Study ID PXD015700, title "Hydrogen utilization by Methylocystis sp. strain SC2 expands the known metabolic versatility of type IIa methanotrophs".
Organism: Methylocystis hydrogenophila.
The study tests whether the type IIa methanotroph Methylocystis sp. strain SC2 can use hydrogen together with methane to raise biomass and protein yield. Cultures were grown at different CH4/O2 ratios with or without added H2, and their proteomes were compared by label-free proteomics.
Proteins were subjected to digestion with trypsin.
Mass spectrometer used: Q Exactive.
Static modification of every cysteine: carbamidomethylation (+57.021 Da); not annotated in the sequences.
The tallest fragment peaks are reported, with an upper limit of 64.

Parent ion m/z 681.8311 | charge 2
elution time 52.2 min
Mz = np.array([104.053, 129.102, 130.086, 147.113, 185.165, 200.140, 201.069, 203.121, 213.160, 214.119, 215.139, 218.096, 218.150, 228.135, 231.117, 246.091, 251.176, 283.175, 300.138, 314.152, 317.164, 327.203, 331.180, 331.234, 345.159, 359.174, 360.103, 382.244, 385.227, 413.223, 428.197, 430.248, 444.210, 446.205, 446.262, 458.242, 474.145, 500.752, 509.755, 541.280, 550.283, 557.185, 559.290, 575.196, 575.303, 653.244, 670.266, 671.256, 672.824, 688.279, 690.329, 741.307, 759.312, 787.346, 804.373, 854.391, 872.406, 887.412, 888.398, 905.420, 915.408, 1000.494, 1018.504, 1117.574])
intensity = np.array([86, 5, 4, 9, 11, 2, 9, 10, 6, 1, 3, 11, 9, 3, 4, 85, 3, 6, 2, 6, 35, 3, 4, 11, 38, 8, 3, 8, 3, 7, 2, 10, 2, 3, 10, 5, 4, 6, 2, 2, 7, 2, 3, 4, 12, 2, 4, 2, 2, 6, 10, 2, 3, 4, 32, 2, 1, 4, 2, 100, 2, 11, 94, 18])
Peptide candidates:
1) GGMVLTNDEDIAK (99%)
Elemental formula: C56H95N15O22S; Monoisotopic mass: 1361.6497 Da; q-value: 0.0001; Precursor neutral mass: 1361.648 Da; Residues whose order the peaks leave open: G1-M3
Peak assignments: 104.05 (Imm-M); 129.10 (y1-H2O); 130.09 (y1-NH3); 147.11 (y1); 185.17 (int. VL-CO); 200.14 (y2-H2O); 203.12 (int. MV-CO); 213.16 (int. VL); 215.14 (int. LT); 218.10 (a3); 218.15 (y2); 231.12 (int. MV); 246.09 (b3); 317.16 (a4); 331.23 (y3); 345.16 (b4); 360.10 (int. DED); 430.25 (a5); 444.21 (y8-H2O(2+)); 446.26 (y4); 458.24 (b5); 474.15 (int. NDED); 500.75 (y9-H2O(2+)); 509.76 (y9(2+)); 541.28 (b6-H2O); 550.28 (y10-H2O(2+)); 559.29 (b6); 575.30 (y5); 672.82 (prec-H2O(2+)); 690.33 (y6); 787.35 (y7-NH3); 804.37 (y7); 887.41 (y8-H2O); 888.40 (y8-NH3); 905.42 (y8); 1000.49 (y9-H2O); 1018.50 (y9); 1117.57 (y10)